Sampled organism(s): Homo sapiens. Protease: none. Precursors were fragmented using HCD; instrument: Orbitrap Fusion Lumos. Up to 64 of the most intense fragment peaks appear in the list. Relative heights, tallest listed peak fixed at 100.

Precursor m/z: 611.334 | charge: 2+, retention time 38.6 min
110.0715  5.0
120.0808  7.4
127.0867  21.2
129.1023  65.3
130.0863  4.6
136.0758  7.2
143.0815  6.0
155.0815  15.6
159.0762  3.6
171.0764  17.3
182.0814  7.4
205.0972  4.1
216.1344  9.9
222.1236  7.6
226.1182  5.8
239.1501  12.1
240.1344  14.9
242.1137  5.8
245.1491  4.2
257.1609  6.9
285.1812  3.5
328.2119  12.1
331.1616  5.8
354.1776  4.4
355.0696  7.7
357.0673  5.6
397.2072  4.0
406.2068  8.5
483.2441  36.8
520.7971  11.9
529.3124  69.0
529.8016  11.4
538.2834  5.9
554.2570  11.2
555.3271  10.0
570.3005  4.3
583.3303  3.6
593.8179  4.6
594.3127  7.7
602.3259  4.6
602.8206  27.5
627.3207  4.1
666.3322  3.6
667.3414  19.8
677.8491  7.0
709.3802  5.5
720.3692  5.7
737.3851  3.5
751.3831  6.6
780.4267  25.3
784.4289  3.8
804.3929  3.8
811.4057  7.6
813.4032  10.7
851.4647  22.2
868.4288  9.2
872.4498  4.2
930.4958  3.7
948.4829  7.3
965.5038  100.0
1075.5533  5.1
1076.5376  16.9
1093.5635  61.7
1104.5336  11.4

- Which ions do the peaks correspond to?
  - 182.0814: y_1 +Y
- 554.2570: y_4 +RSE
- 667.3414: y_5 +L
- 780.4267: y_6 +L
- 851.4647: y_7 +A
- 965.5038: y_8 +N
- 1093.5635: y_9 +Q
- 257.1609: b_2 +KQ
- 555.3271: b_5 +NAL
- 520.7971: b_9++
- 948.4829: y_8-NH3
- 1075.5533: y_9-H2O
- 1076.5376: y_9-NH3
- 538.2834: y_9-H2O++
- 239.1501: b_2-H2O
- 240.1344: b_2-NH3
- 354.1776: b_3-NH3
- 602.3259: prec-H2O++
- 602.8206: prec-NH3++
- 136.0758: Y immonium

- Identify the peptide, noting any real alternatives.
  KQNALLRSEY
Confidence in the match: secure

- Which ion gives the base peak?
  The m/z 965.5038 peak is y_8, meaning the last 8 residues (NALLRSEY), charge 1+.